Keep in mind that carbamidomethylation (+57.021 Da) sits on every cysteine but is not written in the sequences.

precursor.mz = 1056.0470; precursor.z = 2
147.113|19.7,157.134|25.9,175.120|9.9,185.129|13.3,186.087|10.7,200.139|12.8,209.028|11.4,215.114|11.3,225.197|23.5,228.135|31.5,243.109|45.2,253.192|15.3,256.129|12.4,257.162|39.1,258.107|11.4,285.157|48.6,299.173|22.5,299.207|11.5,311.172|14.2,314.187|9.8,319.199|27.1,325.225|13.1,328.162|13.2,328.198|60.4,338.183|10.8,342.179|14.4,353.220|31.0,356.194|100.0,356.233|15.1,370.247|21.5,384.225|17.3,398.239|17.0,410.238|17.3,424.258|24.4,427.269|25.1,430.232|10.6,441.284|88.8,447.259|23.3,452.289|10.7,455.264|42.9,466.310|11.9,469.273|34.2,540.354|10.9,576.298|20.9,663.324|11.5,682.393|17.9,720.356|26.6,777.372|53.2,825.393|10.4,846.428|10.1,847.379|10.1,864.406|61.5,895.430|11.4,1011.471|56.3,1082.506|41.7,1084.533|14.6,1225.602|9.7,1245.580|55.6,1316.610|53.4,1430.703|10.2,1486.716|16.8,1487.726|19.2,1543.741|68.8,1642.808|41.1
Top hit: AIGGGIVGGLAYAFSGGSEQTAK
ID confidence: 99%
Monoisotopic mass: 2110.0695 Da; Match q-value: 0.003; Protein match: Uncharacterized protein (NITMOv2_0186, A0A0K2G6M7); Residues: 67-89; Organism: Nitrospira moscoviensis; Neutral mass: 2110.079 Da; Order not fixed by the main ion series: A1-I2, T21-A22
What each peak is:
147.11	y1
157.13	a2
185.13	b2
200.14	y2-H2O
228.14	int IGG
258.11	int EQ
285.16	int IGGG
299.17	b4
319.20	y3
328.20	a5
338.18	b5-H2O
356.19	b5
430.23	y4-NH3
441.28	a6
447.26	y4
469.27	b6
576.30	y5
663.32	y6
682.39	b9
720.36	y7
777.37	y8
847.38	y9-NH3
864.41	y9
1011.47	y10
1082.51	y11
1245.58	y12
1316.61	y13
1486.72	y15
1487.73	y15 M+1
1543.74	y16
1642.81	y17

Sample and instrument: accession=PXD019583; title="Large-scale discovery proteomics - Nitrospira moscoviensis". Species of origin: Nitrospira moscoviensis. Sample details: strain: M-1; genome: NZ_CP011801.1; material: cells; medium: NOB mineral salts medium with nitrite; setting: membrane bioreactor, steady state; extract: membrane protein fraction (DDM solubilised). Peptides were produced with trypsin as the protease. Tandem mass spectra were obtained on Q Exactive.